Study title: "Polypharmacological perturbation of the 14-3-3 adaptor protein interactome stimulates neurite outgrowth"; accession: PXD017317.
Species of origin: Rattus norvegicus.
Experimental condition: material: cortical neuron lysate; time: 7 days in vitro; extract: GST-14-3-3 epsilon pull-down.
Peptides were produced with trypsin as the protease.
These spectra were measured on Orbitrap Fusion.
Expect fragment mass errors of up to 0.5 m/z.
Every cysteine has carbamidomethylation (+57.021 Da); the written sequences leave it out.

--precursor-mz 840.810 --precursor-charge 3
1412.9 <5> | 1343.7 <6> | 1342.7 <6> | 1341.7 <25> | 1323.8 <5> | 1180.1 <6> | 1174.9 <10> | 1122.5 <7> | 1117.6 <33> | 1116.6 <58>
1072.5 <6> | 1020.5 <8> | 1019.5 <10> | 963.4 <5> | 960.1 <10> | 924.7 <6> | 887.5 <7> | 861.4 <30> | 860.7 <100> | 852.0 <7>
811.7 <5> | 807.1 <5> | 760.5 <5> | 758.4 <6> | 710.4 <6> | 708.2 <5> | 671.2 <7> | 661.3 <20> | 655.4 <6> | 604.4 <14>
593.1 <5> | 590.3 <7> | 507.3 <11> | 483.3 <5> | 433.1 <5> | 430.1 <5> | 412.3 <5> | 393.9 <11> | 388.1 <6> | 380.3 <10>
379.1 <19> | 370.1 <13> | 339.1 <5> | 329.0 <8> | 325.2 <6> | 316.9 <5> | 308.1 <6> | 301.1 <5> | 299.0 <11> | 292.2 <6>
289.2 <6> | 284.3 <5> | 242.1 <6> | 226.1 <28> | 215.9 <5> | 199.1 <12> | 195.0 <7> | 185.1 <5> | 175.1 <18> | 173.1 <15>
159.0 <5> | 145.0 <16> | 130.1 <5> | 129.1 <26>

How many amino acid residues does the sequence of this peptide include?
The peptide has 27 residues.

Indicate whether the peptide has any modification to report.
No.

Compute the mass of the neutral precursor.
That works out to 2519.408 Da: (m/z − 1.00728) × 3.

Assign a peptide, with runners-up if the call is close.
TASGALTAKPPLAPKPGTTVASGVTAR (high)

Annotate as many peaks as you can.
175.1,y1 +R
661.3,y7
760.5,y8 +V
861.4,y9 +T
1019.5,y11 +GT
1116.6,y12 +P
1341.7,y14 +PK
671.2,y14++
860.7,y18++
924.7,y19++ +K
960.1,y20++ +A
1174.9,y25++
173.1,b2 +TA
388.1,b5 +SGA
242.1,b3-H2O
299.0,b4-H2O
370.1,b5-H2O
483.3,b6-H2O
145.0,a2
1020.5,y11 isotope
1117.6,y12 isotope
1342.7,y14 isotope

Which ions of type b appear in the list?
b2 and b5.

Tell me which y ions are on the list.
y1, y7, y8, y9, y11, y12, y14, y18, y19, y20 and y25.